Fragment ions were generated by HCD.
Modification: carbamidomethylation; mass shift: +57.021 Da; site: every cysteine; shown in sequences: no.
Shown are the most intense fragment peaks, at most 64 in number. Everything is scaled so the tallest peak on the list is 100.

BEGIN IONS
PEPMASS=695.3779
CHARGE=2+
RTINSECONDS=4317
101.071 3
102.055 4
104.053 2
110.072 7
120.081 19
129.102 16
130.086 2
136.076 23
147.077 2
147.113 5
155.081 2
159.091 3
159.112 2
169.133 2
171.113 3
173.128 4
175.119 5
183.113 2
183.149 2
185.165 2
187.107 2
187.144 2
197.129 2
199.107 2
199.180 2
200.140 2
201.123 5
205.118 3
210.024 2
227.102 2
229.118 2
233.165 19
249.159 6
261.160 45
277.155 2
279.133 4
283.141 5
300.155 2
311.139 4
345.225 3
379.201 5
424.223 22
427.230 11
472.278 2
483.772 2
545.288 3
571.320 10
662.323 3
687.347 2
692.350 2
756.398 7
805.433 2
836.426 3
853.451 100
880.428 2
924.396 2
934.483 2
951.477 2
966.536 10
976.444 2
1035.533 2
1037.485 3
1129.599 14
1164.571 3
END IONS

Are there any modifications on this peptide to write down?
Negative.

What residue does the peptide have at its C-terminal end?
R, that is, arginine.

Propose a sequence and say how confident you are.
1) LFYLPGQPEGIR: very high, 99%

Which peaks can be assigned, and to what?
175.119 y1+ +R; 345.225 y3+ +GI; 571.320 y5+ +PE; 756.398 y7+ +GQ; 853.451 y8+ +P; 427.230 y8++; 966.536 y9+ +L; 483.772 y9++; 1129.599 y10+ +Y; 261.160 b2+ +LF; 424.223 b3+ +Y; 836.426 y8-NH3+; 233.165 a2+; 155.081 PG internal; 171.113 GI internal; 199.107 PE-CO internal; 227.102 PE internal; 249.159 YL-CO internal; 277.155 YL internal; 283.141 PGQ internal; 300.155 EGI internal; 311.139 FY internal; 101.071 Imm-Q; 102.055 Imm-E; 120.081 Imm-F; 136.076 Imm-Y

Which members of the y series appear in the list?
y1, y3, y5, y7, y8, y9 and y10.